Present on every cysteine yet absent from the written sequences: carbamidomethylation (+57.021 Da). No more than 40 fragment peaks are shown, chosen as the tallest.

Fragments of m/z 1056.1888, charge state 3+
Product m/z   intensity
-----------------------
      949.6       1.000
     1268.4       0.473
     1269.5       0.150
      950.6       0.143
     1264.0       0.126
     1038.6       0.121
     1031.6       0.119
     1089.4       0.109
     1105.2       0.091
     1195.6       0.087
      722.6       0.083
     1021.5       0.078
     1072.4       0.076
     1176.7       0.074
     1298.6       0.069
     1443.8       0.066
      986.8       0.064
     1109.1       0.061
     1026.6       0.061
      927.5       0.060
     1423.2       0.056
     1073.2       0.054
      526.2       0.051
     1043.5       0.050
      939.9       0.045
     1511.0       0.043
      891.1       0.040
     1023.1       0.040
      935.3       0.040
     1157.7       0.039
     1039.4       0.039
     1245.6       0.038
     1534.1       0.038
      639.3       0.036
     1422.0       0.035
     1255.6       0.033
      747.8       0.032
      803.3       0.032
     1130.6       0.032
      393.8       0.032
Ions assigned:
- y_4, 526.2
- y_5, 639.3
- y_13, 1443.8
- y_13(2+), 722.6
- y_17(2+), 949.6
- y_20(2+), 1105.2
- b_9, 1072.4
- b_11, 1268.4
- b_23(2+), 1264.0
- y_10-H2O, 1157.7
- y_19-H2O(2+), 1038.6
- y_23-H2O(2+), 1245.6
- b_9 isotope, 1073.2
- b_11 isotope, 1269.5
Peptide: DRAEWADIDPVPQNDGPNPVVQIIYSEK picked at isotope +1 [90%]
Elemental formula: C140H213N37O47
Explained intensity: 61%
Cleavages seen: 6 of 27
Species: Mus musculus
Observed mass: 3165.545 Da (M+1 peak)

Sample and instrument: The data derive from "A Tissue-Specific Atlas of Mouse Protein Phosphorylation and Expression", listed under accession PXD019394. The analysed material came from Mus musculus. Recorded for this sample: run type: fraction series; material: testis; extract: phosphopeptides, SCX-IMAC enrichment; fraction: 10. Protein cleavage by trypsin. MS/MS on LTQ Orbitrap, fragmentation by CID. Expect fragment mass errors of up to 0.5 m/z.